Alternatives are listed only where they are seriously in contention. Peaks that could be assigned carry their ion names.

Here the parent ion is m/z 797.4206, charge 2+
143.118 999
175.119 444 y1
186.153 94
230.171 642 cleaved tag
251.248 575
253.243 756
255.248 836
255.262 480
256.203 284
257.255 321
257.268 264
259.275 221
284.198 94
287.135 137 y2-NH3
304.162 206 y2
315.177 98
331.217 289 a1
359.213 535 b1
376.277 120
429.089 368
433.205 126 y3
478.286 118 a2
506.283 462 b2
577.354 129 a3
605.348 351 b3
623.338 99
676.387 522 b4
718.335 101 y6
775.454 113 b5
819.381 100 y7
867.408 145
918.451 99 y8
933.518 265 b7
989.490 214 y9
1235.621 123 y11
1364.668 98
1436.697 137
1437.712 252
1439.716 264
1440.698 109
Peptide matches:
* (tmt)-EFVAVTGVEEER: 99%
Chemical formula: C67[13C]4H113N16[15N]O24 | Intensity explained: 43% | Bonds covered: 10 of 11 | Source protein: NSFL1 cofactor p47 (A0A3Q2E0T4) | Location: 10-21 | Protein's organism: Cyprinodon variegatus | Neutral mass: 1592.827 Da | Order not fixed by the main ion series: V8-E9

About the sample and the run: Sample: Cyprinodon variegatus. Conditions of this sample: run type: fraction series; material: liver; sex: male; TMT mix: 5 ethinyl estradiol 100 ng/L pools and 5 solvent control (DMSO) pools; time: 7 days exposure. The digestion used trypsin. For these measurements the instrument was LTQ Orbitrap Elite.